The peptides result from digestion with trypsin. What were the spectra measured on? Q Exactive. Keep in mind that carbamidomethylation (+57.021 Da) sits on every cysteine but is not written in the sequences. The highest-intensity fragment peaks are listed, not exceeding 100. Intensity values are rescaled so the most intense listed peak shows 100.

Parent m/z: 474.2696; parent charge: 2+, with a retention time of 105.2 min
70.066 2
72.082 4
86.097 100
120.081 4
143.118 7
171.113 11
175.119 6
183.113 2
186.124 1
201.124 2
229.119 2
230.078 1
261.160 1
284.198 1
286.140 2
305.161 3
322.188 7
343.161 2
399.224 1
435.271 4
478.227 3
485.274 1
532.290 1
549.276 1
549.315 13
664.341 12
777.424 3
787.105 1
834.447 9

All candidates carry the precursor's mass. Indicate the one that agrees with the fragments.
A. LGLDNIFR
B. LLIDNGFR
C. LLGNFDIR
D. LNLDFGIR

Answer: A
b and y ions matched to peaks: 10 for A, 3 for B, 4 for C and 2 for D.

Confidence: 99%
Annotated peaks: 175.119 y1 | 322.188 y2 | 435.271 y3 | 549.315 y4 | 664.341 y5 | 777.424 y6 | 834.447 y7 | 171.113 b2 | 284.198 b3 | 399.224 b4 | 305.161 y2-NH3 | 532.290 y4-NH3 | 143.118 a2 | 201.124 int(LD-CO) | 229.119 int(LD) | 230.078 int(DN) | 261.160 int(IF) | 286.140 int(GLD) | 343.161 int(LDN) | 86.097 imm L/I | 120.081 imm F